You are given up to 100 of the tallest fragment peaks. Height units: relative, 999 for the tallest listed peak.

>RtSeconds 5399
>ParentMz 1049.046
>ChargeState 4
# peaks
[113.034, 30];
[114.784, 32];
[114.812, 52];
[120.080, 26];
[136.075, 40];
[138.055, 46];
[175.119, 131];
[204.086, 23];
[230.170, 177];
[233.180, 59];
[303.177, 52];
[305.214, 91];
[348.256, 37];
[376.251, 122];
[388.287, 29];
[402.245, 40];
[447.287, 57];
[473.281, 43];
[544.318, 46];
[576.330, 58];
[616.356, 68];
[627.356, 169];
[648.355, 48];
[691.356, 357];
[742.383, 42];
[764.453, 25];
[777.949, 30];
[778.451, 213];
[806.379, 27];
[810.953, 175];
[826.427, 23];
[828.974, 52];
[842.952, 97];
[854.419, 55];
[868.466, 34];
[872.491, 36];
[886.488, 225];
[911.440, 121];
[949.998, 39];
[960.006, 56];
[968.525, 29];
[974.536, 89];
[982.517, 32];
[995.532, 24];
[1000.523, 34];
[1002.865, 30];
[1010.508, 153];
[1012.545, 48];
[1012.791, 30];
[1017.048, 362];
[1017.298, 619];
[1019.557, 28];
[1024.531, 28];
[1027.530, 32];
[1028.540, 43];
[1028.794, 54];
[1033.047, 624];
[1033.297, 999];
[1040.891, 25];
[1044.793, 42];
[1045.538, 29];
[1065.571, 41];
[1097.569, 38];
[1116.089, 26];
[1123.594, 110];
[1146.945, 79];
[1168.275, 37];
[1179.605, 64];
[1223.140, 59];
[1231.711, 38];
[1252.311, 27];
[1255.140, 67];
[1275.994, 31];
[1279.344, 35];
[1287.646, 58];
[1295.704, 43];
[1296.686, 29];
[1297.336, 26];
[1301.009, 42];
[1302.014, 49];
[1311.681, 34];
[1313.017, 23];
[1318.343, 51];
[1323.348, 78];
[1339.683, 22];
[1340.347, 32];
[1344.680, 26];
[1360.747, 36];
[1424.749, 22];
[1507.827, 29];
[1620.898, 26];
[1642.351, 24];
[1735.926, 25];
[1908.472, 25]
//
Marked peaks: y1 = 175.119, y2 = 303.177, y3 = 402.245, y4 = 473.281, y5 = 544.318, y7 = 806.379, y9 = 1295.704, y9 2+ = 648.355, y10 = 1424.749, y12 2+ = 842.952, y14 2+ = 949.998, y15 2+ = 1000.523, b1 = 376.251, b2 = 447.287, b3 = 576.330, b4 = 691.356, b5 = 854.419, b6 = 911.440, b7 = 1010.508, b8 = 1123.594, b9 2+ = 778.451, b10 2+ = 828.974, b11 2+ = 886.488, b12 2+ = 960.006, b14 2+ = 1097.569, b17 2+ = 1255.140, b18 2+ = 1311.681, b23 3+ = 1168.275, b28 3+ = 1340.347, y6-CH4SO = 627.356, y7-CH4SO = 742.383, y9-CH4SO = 1231.711, y9-CH4SO 2+ = 616.356, y10-CH4SO = 1360.747, y12-CH4SO = 1620.898, y12-CH4SO 2+ = 810.953, y13-CH4SO = 1735.926, y15-CH4SO 2+ = 968.525, b13-H2O 2+ = 1024.531, a1 = 348.256, a5 = 826.427, a7 = 982.517, prec-CH4SO 4+ = 1033.047, prec-NH3 4+ = 1044.793, imm(F) = 120.080, imm(Y) = 136.075, whole tag = 305.214, prec-CH4SO 4+ isotope = 1033.297
Possible sequences:
  [TMTpro]-AAEDYGVIK[TMTpro]TDM[Oxidation]FQTVDLFEGK[TMTpro]DM[Oxidation]AAVQR - 0.99
PTMs: a TMTpro tag on the N-terminus, a TMTpro tag on K9, oxidation on M12, a TMTpro tag on K22 and oxidation on M24 | Elemental formula: C166[13C]21H297N39[15N]6O58S2 | Explained intensity: 64% | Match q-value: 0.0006 | Precursor neutral mass: 4192.155 Da | Order taken from the database: F13-Q14, V16-D17, G21-K22

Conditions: In terms of species, the sample is from Homo sapiens. Digested with trypsin. Fragmentation: HCD; instrument: Orbitrap Exploris 480.